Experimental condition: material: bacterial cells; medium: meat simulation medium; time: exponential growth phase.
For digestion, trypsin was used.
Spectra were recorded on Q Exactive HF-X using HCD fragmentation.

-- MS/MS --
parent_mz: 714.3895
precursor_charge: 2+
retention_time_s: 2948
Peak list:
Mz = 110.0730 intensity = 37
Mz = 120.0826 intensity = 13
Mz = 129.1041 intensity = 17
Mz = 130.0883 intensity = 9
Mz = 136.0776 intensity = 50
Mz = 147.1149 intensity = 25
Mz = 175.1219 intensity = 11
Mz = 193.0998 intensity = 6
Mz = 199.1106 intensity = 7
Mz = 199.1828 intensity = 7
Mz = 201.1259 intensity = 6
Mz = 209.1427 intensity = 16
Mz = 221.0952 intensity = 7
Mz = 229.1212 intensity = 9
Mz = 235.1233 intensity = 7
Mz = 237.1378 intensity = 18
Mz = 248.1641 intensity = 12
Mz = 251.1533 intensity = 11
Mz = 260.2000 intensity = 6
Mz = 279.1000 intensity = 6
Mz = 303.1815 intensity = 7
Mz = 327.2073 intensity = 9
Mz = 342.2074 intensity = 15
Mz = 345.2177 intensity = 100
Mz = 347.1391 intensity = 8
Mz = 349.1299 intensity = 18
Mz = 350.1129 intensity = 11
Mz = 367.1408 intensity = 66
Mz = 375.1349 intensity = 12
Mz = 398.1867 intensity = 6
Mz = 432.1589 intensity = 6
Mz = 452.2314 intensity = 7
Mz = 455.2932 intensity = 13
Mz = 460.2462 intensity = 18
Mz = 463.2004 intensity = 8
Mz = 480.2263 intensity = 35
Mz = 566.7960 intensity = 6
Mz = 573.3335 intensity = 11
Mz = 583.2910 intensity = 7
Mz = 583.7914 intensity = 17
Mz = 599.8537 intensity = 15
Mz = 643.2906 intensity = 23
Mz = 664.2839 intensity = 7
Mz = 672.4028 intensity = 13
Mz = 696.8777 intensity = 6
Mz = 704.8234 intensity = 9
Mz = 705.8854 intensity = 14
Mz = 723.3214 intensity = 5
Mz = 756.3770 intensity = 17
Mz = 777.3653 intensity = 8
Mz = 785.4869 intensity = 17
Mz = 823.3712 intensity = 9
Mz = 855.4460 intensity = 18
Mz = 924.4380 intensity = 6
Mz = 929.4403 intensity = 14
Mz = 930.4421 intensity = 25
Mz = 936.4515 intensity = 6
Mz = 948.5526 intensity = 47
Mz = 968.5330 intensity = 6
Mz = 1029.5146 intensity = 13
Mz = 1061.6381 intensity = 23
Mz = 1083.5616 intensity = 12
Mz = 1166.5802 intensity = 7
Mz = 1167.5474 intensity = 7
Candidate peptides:
* DNHLYIVIDPTK, probability 99%
Calculated monoisotopic mass: 1426.7456 Da
Matched intensity: 67%
Protein: YopX protein domain-containing protein (RAK27_17645, A0AAW9KEC1)
Species: Carnobacterium maltaromaticum
Matched peaks:
110.0730,H immonium
129.1041,y1-H2O
130.0883,y1-NH3
136.0776,Y immonium
147.1149,y1
199.1106,PT internal
201.1259,ID-CO internal
229.1212,ID internal
248.1641,y2
251.1533,HL internal
327.2073,y3-H2O
345.2177,y3
349.1299,b3-H2O
350.1129,b3-NH3
367.1408,b3
452.2314,a4
460.2462,y4
463.2004,b4-NH3
480.2263,b4
573.3335,y5
599.8537,y10^2+
643.2906,b5
672.4028,y6
756.3770,b6
785.4869,y7
855.4460,b7
948.5526,y8
968.5330,b8
1061.6381,y9
1083.5616,b9